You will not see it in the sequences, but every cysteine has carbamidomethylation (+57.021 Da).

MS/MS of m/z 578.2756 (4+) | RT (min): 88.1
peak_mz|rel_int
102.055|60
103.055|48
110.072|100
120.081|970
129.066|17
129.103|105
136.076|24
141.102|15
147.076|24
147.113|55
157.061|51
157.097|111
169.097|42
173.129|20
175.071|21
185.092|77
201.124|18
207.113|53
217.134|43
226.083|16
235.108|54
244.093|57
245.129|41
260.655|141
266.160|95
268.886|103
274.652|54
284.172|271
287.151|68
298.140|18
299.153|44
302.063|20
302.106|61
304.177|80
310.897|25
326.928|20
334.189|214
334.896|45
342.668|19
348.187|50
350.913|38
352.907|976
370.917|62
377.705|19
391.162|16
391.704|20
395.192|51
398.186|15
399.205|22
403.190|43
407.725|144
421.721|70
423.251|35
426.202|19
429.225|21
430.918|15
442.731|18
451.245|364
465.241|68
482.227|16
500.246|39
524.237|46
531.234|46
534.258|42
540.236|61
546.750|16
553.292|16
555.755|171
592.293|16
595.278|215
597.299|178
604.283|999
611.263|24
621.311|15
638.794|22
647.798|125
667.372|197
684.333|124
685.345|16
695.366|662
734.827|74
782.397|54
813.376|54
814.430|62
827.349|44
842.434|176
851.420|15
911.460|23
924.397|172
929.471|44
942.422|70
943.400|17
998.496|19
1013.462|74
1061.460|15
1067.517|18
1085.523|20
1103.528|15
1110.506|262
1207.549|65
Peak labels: 147.113 y1 +K, 284.172 y2 +H, 500.246 y4 +TD, 597.299 y5 +P, 299.153 y5(2+), 684.333 y6 +S, 342.668 y6(2+), 813.376 y7 +E, 942.422 y8 +E, 1013.462 y9 +A, 1110.506 y10 +P, 555.755 y10(2+), 1207.549 y11 +P, 604.283 y11(2+), 403.190 y11(3+), 647.798 y12(2+) +S, 734.827 y14(2+) +SS, 304.177 b2 +FR, 451.245 b3 +F, 274.652 b4(2+) +P, 695.366 b5 +F, 348.187 b5(2+), 842.434 b6 +F, 421.721 b6(2+), 929.471 b7 +S, 465.241 b7(2+), 1103.528 b9 +SS, 129.103 y1-H2O, 266.160 y2-H2O, 398.186 y7-H2O(2+), 924.397 y8-H2O, 546.750 y10-H2O(2+), 595.278 y11-H2O(2+), 638.794 y12-H2O(2+), 287.151 b2-NH3, 911.460 b7-H2O, 998.496 b8-H2O, 1085.523 b9-H2O, 423.251 a3, 667.372 a5, 141.102 int(PA-CO), 147.076 int(SS-CO), 157.061 int(SS-H2O), 157.097 int(SP-CO), 169.097 int(PA), 175.071 int(SS), 185.092 int(SP), 207.113 int(FS-CO), 217.134 int(FP-CO), 235.108 int(FS), 245.129 int(FP), 298.140 int(PAE), 395.192 int(PPAE), 524.237 int(PPAEE), 611.263 int(PPAEES), 102.055 imm. E, 110.072 imm. H, 120.081 imm. F
Peptide: FRFPFFSSSPPAEESPTDHK
How sure: 0.99
Other contenders: nothing close
Modifications: none | Elemental formula: C107H148N26O32 | Calculated mass: 2309.0753 Da | Error: -0.9 ppm | Intensity explained: 73% | Backbone bonds with an ion: 17 of 19

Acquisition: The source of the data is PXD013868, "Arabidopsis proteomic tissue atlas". The sample is from Arabidopsis thaliana. The peptides result from digestion with trypsin. Data were collected with HCD fragmentation on Q Exactive HF.